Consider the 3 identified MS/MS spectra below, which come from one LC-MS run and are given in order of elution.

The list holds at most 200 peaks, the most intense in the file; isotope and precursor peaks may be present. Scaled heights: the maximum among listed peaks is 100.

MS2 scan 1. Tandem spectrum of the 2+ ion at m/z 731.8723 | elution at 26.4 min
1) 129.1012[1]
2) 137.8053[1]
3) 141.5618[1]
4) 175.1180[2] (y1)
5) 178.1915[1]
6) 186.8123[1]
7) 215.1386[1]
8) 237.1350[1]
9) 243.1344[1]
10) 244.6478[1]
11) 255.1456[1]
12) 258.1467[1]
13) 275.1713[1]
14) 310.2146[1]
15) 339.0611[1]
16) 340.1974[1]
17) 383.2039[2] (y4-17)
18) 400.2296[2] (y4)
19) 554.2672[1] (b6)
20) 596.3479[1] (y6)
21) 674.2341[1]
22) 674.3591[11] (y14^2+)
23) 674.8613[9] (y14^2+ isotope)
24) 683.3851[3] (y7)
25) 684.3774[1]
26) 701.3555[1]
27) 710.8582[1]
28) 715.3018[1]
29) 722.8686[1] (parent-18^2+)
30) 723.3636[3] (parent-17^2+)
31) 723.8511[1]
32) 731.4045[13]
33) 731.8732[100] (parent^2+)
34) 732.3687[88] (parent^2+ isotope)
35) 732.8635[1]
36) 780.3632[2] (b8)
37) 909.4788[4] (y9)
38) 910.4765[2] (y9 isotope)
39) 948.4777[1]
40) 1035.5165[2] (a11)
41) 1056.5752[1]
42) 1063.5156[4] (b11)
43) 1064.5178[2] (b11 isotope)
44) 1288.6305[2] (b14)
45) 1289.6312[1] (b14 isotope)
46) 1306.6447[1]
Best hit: DAGGPRPESPVPAGR
Reliability: 90%
Precursor mass error: -1.6 ppm

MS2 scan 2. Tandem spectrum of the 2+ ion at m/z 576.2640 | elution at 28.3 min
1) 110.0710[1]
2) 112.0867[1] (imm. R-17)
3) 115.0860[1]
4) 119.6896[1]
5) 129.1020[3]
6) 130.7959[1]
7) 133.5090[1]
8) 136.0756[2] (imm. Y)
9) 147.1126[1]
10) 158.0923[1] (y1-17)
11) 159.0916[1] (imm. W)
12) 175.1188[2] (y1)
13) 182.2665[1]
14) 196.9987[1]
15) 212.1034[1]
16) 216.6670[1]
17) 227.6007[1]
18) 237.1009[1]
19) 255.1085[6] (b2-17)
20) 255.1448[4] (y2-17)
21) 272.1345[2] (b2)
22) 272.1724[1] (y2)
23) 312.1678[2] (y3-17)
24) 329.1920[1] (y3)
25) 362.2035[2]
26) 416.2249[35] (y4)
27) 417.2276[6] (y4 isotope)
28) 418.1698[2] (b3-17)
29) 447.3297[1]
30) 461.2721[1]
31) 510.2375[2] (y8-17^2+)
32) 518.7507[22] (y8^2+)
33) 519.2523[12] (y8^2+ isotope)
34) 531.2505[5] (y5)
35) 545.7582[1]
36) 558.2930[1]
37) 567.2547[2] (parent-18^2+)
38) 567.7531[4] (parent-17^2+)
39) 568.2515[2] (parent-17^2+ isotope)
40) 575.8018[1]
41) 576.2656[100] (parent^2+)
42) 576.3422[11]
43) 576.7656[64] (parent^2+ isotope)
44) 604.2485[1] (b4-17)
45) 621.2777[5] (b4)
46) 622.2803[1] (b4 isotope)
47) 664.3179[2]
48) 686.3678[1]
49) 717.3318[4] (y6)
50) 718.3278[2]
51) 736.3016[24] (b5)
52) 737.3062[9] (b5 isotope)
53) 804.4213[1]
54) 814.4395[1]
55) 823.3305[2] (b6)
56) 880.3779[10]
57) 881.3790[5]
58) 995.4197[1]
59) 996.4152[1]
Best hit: DRYWDSGPR
Reliability: 99%
Precursor mass error: -1.8 ppm

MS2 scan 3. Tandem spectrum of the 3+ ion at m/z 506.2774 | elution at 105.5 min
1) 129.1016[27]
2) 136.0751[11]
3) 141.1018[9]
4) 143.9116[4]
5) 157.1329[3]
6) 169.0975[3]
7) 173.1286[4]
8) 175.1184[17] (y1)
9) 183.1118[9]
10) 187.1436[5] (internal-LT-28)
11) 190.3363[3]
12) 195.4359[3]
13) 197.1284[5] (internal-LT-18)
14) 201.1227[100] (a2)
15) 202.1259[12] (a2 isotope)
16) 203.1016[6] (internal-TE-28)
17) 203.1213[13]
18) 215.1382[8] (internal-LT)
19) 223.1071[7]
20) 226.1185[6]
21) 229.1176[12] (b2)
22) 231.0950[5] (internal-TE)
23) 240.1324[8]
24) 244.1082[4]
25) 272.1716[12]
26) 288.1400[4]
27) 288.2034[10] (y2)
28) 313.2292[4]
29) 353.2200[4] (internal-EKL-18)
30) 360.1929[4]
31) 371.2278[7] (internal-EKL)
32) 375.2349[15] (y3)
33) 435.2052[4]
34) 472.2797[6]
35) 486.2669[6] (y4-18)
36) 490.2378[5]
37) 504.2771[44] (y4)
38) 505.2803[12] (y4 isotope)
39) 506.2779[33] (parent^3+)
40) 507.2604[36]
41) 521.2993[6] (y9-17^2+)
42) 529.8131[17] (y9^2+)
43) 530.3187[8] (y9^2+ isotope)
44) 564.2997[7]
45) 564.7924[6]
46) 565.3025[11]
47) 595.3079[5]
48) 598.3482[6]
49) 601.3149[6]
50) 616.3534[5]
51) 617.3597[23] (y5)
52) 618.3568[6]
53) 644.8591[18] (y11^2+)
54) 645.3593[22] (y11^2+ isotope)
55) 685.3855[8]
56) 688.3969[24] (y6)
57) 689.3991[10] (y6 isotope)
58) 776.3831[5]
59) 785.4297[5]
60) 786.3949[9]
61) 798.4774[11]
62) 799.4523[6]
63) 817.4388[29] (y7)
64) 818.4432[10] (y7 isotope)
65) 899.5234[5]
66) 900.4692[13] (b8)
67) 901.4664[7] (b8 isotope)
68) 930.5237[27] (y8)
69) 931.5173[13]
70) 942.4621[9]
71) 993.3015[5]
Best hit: DLTEKLEALESLR
Reliability: 99%
Precursor mass error: -2.7 ppm

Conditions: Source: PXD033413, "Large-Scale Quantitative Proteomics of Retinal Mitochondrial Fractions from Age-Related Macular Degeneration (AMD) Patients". Sample from Homo sapiens. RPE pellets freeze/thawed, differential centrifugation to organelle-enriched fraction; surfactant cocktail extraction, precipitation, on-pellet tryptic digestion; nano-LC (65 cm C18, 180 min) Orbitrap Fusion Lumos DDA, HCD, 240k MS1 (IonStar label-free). Sample details: material: retinal pigment epithelium, organelle-enriched fraction; clinical group: early AMD (Minnesota Grading System stage 2). The sample was digested using trypsin. The mass spectrometer used for acquisition was Orbitrap Fusion Lumos.